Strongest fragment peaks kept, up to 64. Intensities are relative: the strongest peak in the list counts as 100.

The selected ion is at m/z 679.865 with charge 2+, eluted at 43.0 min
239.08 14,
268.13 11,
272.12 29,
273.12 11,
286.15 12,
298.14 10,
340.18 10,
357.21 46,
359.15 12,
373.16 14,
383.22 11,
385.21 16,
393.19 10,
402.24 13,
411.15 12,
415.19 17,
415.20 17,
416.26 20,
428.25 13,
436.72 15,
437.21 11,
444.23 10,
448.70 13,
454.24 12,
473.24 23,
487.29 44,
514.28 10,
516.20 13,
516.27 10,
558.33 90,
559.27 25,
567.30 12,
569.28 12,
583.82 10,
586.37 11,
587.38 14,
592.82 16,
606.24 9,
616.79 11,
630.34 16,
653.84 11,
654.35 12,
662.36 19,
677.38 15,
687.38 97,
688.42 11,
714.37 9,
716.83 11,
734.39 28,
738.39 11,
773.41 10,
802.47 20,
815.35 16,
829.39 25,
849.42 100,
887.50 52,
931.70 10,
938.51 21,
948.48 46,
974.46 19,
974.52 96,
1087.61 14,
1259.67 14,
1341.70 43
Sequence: VGDLSSLEAALQR (prob. 99%)
Elemental formula: C57H99N17O21
Monoisotopic mass: 1357.7201 Da
Cleavages seen: 9 of 12
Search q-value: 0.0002
Species: Caulobacter vibrioides
Precursor neutral mass: 1357.715 Da
What each peak is:
239.08 14 = ?,
268.13 11 = ?,
272.12 29 = b3,
273.12 11 = ?,
286.15 12 = y2-NH3,
298.14 10 = ?,
340.18 10 = ?,
357.21 46 = ?,
359.15 12 = ?,
373.16 14 = ?,
383.22 11 = ?,
385.21 16 = b4,
393.19 10 = ?,
402.24 13 = ?,
411.15 12 = ?,
415.19 17 = ?,
415.20 17 = ?,
416.26 20 = y3,
428.25 13 = ?,
436.72 15 = ?,
437.21 11 = ?,
444.23 10 = ?,
448.70 13 = ?,
454.24 12 = ?,
473.24 23 = ?,
487.29 44 = y4,
514.28 10 = ?,
516.20 13 = ?,
516.27 10 = ?,
558.33 90 = y5,
559.27 25 = b6,
567.30 12 = ?,
569.28 12 = ?,
583.82 10 = ?,
586.37 11 = ?,
587.38 14 = ?,
592.82 16 = y11-H2O(2+),
606.24 9 = ?,
616.79 11 = ?,
630.34 16 = y12(2+),
653.84 11 = ?,
654.35 12 = b7-H2O,
662.36 19 = ?,
677.38 15 = ?,
687.38 97 = y6,
688.42 11 = ?,
714.37 9 = ?,
716.83 11 = ?,
734.39 28 = ?,
738.39 11 = ?,
773.41 10 = ?,
802.47 20 = ?,
815.35 16 = ?,
829.39 25 = ?,
849.42 100 = ?,
887.50 52 = y8,
931.70 10 = ?,
938.51 21 = ?,
948.48 46 = ?,
974.46 19 = ?,
974.52 96 = y9,
1087.61 14 = y10,
1259.67 14 = y12,
1341.70 43 = ?

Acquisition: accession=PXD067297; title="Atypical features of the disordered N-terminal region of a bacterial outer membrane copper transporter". The sample originates from Caulobacter vibrioides NA1000. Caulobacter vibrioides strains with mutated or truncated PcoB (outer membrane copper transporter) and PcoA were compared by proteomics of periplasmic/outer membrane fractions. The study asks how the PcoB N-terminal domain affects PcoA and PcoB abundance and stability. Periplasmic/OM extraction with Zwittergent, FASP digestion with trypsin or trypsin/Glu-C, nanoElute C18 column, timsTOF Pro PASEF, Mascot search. Sample conditions: strain: NA1000; medium: PYE. Enzyme used for proteolysis: trypsin. Acquisition was done on timsTOF Pro.